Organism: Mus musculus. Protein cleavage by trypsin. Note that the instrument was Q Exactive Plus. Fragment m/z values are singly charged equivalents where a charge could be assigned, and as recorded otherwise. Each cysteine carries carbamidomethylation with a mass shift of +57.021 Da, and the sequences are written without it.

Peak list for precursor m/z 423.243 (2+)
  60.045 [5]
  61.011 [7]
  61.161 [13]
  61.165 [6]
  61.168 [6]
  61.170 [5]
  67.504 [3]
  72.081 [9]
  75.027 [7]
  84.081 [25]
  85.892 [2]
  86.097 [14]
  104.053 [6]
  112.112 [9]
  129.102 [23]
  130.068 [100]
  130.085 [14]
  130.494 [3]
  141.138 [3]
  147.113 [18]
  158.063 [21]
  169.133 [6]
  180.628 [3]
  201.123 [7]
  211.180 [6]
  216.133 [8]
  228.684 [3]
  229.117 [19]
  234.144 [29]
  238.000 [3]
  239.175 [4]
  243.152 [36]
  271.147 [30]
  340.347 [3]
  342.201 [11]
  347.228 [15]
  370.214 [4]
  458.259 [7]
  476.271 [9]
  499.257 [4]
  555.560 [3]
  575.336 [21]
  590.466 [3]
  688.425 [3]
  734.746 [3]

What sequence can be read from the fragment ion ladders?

Precursor at m/z 423.243 and 2+, hence neutral mass 844.471 Da.

The y series is read from the C-terminus and starts from water plus a proton (19.018):
y1 147.113: +128.095 = K
y2 234.144: +87.031 = S
y3 347.228: +113.084 = L/I
y4 476.271: +129.043 = E
y5 575.336: +99.065 = V
y6 688.425: +113.089 = L/I
Last y ion to MH+: 157.05 = M with the terminal +26.02

Series: b; read from: N-terminus; start: a proton (1.007):
b1 158.063: +157.056 = M with the terminal +26.02
b2 271.147: +113.084 = L/I
b3 370.214: +99.067 = V
b4 499.257: +129.043 = E
Gap between the last b ion and the whole peptide (MH+, less water): 328.21 = an unread stretch

Spectrum assigned to (+26)-MLVELSK (calc. 844.473 Da). The steps do not tell L from I, so the letters chosen there are not shown by the ladders.

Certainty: strong
What each peak is:
y1: 147.11
y2: 234.14
y3: 347.23
y4: 476.27
y5: 575.34
y6: 688.43
b1: 158.06
b2: 271.15
b3: 370.21
b4: 499.26
y1-H2O: 129.10
y1-NH3: 130.09
y2-H2O: 216.13
y4-H2O: 458.26
a1: 130.07
a2: 243.15
int. LS: 201.12
int. VE: 229.12
int. LVE: 342.20
immonium S: 60.05
immonium V: 72.08
immonium K-NH3: 84.08
immonium L/I: 86.10
immonium M: 104.05